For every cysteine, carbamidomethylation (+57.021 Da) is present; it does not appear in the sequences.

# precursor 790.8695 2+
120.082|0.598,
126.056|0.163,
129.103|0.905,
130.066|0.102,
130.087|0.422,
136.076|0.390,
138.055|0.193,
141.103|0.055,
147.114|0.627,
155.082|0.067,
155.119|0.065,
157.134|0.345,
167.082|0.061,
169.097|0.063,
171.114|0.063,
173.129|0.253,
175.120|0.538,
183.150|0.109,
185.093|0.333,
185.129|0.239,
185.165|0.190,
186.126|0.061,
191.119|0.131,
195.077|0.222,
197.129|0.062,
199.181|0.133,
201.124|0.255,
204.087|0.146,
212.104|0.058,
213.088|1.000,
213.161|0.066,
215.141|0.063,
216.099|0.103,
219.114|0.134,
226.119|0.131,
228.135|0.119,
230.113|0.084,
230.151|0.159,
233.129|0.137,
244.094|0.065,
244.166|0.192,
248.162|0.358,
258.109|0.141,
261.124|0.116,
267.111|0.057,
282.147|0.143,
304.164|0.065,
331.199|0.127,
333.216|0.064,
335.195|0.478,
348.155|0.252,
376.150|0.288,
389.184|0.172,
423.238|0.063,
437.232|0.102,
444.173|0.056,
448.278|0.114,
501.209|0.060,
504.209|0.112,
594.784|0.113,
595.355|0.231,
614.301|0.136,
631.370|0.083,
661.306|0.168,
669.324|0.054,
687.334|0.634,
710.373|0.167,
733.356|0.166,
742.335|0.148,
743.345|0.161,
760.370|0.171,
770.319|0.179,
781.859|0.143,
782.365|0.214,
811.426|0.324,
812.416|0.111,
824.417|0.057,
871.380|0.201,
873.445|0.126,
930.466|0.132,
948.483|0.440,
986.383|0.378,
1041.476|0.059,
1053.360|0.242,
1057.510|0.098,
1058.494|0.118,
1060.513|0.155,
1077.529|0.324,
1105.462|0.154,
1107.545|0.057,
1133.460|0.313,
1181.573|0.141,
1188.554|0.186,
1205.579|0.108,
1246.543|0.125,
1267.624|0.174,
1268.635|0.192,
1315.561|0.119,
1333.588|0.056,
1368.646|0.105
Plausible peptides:
1. [+27.9949]-SPYQEHTDFLSTK - uncertain, 55%
2. S[+27.9949]PYQEHTDFLSTK - outside chance, 35%
Neutral mass: 1579.724 Da
Fragment assignments, taking the likeliest candidate: {"imm F": 120.082, "y1-H2O": 129.103, "y1-NH3": 130.087, "imm Y": 136.076, "y1": 147.114, "internal LS-CO": 173.129, "a2": 185.093, "b2-H2O": 195.077, "internal LS": 201.124, "b2": 213.088, "internal QE-CO": 230.113, "y2-H2O": 230.151, "internal PY-CO": 233.129, "y2": 248.162, "internal QE": 258.109, "internal PY": 261.124, "internal EH": 267.111, "y3": 335.195, "a3": 348.155, "b3": 376.150, "internal PYQ": 389.184, "y4": 448.278, "internal HTDF": 501.209, "b4": 504.209, "y10-NH3²⁺": 594.784, "y5": 595.355, "y6": 710.373, "y12²⁺": 733.356, "b6": 770.319, "parent-H2O²⁺": 781.859, "parent-NH3²⁺": 782.365, "y7": 811.426, "y8-H2O": 930.466, "y8": 948.483, "b8": 986.383, "y9-NH3": 1060.513, "y9": 1077.529, "a9": 1105.462, "b9": 1133.460, "y10-NH3": 1188.554, "y10": 1205.579, "b10": 1246.543, "b11-H2O": 1315.561, "b11": 1333.588, "y11": 1368.646}

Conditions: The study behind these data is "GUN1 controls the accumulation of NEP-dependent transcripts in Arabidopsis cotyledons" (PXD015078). The sample was prepared from Arabidopsis thaliana. The sample: strain: Col-0; genotype: wild type; material: seedlings (cotyledons); treatment: lincomycin; time: 6 days after sowing; extract: soluble protein fraction. The peptides come from proteins digested with trypsin. Acquisition was done on Q Exactive.